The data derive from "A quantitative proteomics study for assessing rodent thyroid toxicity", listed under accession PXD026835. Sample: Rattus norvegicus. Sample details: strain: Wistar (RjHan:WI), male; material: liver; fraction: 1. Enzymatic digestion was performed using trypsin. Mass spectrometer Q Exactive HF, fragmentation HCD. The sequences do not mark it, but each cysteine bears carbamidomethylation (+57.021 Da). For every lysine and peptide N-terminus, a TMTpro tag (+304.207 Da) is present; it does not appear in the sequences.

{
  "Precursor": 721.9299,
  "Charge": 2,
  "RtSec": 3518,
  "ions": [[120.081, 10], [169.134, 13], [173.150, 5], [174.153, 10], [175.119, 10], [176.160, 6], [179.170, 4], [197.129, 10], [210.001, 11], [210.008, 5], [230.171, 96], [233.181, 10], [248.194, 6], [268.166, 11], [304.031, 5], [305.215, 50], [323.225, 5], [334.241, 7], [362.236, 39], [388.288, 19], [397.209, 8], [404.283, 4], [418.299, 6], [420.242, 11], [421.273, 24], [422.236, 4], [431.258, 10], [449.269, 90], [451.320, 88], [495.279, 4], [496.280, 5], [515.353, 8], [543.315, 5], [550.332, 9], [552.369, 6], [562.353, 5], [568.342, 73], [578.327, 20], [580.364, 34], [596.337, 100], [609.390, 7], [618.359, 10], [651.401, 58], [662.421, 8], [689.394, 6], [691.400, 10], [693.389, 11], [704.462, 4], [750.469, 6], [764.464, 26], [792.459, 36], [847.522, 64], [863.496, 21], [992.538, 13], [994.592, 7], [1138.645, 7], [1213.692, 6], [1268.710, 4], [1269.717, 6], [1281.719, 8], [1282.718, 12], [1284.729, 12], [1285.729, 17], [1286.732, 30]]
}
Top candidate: GSFPVAEK
Conf.: 0.99
Mods: only the fixed ones; Mass error: +1.8 ppm; Explained intensity: 67%; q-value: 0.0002
Assigned peaks: F immonium at 120.081 | int(PV-CO) at 169.134 | int(PV) at 197.129 | int(PVA) at 268.166 | intact tag at 305.215 | a1 at 334.241 | b1 at 362.236 | int(PVAE) at 397.209 | a2 at 421.273 | b2-H2O at 431.258 | b2 at 449.269 | y1 at 451.320 | y2-H2O at 562.353 | a3 at 568.342 | b3-H2O at 578.327 | y2 at 580.364 | b3 at 596.337 | y3 at 651.401 | b4 at 693.389 | y4 at 750.469 | a5 at 764.464 | b5 at 792.459 | y5 at 847.522 | b6 at 863.496 | b7 at 992.538 | y6 at 994.592